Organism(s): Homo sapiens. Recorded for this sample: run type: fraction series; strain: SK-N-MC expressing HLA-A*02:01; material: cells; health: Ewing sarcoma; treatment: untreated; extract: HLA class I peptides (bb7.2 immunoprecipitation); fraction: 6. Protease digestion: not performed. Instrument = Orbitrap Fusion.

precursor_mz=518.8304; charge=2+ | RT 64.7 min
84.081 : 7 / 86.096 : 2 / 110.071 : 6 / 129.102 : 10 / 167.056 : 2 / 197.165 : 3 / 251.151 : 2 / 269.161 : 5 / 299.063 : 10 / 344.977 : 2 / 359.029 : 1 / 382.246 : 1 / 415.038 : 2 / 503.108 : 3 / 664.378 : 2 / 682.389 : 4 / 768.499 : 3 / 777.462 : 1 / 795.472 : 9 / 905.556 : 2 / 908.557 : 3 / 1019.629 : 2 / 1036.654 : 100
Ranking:
#1 KILGGSVLHL (confidence 99%)
Bonds covered: 6 of 9; Precursor neutral mass: 1035.646 Da
Peak assignments: y2 269.161, y3 382.246, y7 682.389, y8 795.472, y9 908.557, b8 768.499, b9 905.556, y2-H2O 251.151, y7-H2O 664.378, y8-H2O 777.462, prec 1036.654, imm(K-NH3) 84.081, imm(L/I) 86.096, imm(H) 110.071